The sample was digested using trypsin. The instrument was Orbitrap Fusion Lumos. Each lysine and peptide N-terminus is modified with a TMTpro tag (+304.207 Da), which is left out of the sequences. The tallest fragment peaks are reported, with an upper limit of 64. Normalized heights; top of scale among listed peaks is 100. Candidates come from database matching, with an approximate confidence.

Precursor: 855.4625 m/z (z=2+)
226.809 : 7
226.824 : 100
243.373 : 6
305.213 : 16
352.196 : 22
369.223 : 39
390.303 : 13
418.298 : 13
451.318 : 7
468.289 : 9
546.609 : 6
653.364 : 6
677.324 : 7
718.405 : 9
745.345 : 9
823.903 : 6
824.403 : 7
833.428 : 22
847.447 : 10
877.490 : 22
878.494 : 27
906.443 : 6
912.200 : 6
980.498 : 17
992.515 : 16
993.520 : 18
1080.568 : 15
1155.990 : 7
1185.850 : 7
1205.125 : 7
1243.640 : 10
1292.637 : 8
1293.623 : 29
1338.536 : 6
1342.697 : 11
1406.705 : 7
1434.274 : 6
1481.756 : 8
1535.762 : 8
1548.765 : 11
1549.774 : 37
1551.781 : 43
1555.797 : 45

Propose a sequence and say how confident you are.
LGQDDFVYVPPR (near certain)

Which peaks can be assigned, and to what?
cleaved tag 305.21 | y(3)-17 352.20 | y(3) 369.22 | a(1) 390.30 | b(1) 418.30 | y(4) 468.29 | b(4) 718.41 | b(5) 833.43 | y(7) 877.49 | b(6) 980.50 | y(8) 992.52 | y(8)+i 993.52 | y(11) 1292.64

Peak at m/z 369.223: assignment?
The peak at m/z 369.223 is the ion y(3), which here means the last 3 residues (PPR), charge 1+.

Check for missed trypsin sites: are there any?
No missed cleavages.

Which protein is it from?
Soluble ligand binding domain-containing protein (Bd3283, Q6MI86), residues 138 to 149.

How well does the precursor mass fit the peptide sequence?
The deviation from the calculated m/z of 855.4627 is -0.3 ppm.